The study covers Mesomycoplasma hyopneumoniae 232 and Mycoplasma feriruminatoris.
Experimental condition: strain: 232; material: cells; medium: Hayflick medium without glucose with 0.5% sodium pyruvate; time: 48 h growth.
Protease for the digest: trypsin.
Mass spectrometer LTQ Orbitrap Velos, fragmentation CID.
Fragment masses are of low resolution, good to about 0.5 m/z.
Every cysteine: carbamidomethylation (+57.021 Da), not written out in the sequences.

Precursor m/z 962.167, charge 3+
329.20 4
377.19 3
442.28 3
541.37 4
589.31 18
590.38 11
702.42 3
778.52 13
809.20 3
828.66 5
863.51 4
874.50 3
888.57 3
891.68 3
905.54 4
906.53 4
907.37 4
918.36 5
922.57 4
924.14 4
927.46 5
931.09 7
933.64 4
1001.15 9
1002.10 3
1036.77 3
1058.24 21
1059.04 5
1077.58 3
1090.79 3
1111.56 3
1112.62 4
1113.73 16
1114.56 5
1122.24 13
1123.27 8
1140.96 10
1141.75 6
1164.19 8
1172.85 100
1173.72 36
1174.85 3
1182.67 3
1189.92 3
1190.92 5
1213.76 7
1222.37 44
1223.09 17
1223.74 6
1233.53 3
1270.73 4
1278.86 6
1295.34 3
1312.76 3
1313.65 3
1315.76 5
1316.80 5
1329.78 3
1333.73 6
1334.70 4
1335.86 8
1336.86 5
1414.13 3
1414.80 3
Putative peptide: ITNLVTQNAGFAVGHQQM[Oxidation]LSLFTSYK [0.90]
Formula: C129H202N34O39S; Monoisotopic mass: 2883.4589 Da; Explained intensity: 45%; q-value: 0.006; Protein: Ascorbate-specific PTS system EIIC component (sgaT, Q600R6); Position in protein: 241-266; Protein's organism: Mesomycoplasma hyopneumoniae; Precursor neutral mass: 2883.479 Da
Assigned peaks:
ion	m/z
b3	329.20
b4	442.28
b5	541.37
y13++	778.52
y15++	863.51
y18++	1001.15
y19++	1058.24
y20++	1122.24
y21++	1172.85
y22++	1222.37
y10	1233.53
y23++	1278.86
b13	1329.78
y24++	1335.86